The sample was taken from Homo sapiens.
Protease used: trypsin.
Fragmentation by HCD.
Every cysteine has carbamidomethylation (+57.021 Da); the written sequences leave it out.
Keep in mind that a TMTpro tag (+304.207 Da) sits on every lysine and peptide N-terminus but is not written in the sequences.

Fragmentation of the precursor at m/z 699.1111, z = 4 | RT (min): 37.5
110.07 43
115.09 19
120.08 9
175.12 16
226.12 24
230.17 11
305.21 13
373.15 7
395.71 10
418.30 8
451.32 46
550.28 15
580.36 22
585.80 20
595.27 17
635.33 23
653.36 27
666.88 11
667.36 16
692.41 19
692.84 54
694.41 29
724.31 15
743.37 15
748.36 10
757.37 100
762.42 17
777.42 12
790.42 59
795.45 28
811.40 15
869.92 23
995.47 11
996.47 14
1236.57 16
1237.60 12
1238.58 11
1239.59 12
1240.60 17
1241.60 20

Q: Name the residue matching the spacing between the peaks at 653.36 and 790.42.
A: The residue matching the gap of 137.06 is histidine (H), residue mass 137.06.

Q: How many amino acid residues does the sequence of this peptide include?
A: Residue count: 19.

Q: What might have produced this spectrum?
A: YGQHPPDAVDEPQM(+15.99)LTNEK
Match confidence: fairly confident

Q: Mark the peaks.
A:
ion	m/z
H immonium	110.07
PQ internal	226.12
whole tag	305.21
PQM(+15.99) internal	373.15
b4++	395.71
y1	451.32
b7++	550.28
y2	580.36
b8++	585.80
PPDAVD internal	595.27
b9++	635.33
b3	653.36
b10++	692.84
y3	694.41
b11-H2O++	748.36
b11++	757.37
a4	762.42
b4	790.42
y4	795.45
b13++	869.92

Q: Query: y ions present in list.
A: y1, y2, y3 and y4.

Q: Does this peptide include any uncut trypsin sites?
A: Count: 0.